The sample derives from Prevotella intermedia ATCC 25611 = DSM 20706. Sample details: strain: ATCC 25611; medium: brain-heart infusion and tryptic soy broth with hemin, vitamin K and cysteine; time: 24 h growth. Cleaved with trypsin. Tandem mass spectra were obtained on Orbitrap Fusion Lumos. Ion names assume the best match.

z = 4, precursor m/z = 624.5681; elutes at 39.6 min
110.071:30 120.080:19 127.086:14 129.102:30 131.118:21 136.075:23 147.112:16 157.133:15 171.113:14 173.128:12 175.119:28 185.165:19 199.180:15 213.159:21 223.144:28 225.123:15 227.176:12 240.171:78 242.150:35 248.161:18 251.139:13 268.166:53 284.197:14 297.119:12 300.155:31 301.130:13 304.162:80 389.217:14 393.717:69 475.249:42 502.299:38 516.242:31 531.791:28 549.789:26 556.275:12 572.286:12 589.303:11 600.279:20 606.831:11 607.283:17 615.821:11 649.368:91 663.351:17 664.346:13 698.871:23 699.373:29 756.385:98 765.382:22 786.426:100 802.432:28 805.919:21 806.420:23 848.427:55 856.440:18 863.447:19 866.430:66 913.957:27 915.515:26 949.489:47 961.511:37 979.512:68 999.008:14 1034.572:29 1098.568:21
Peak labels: [(175.119, "y1"), (304.162, "y2"), (516.242, "y4"), (848.427, "y7"), (961.511, "y8"), (1098.568, "y9"), (549.789, "y9++"), (663.351, "y11++"), (698.871, "y12++"), (756.385, "y13++"), (805.919, "y14++"), (856.440, "y15++"), (913.957, "y16++"), (999.008, "y18++"), (242.150, "b2"), (556.275, "b5"), (225.123, "b2-NH3"), (110.071, "Imm-H"), (120.080, "Imm-F"), (699.373, "y12++ 13C"), (806.420, "y14++ 13C")]
Leading candidate: LQEQGLDTVDANLHLGFKPDER [very strong]
Monoisotopic mass: 2494.2452 Da; Mass error: -0.8 ppm; Intensity explained: 34%; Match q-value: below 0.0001; From protein: Riboflavin biosynthesis protein RibBA (ribBA, A0A2A6EET6); Protein positions: 313-334; Precursor neutral mass: 2494.243 Da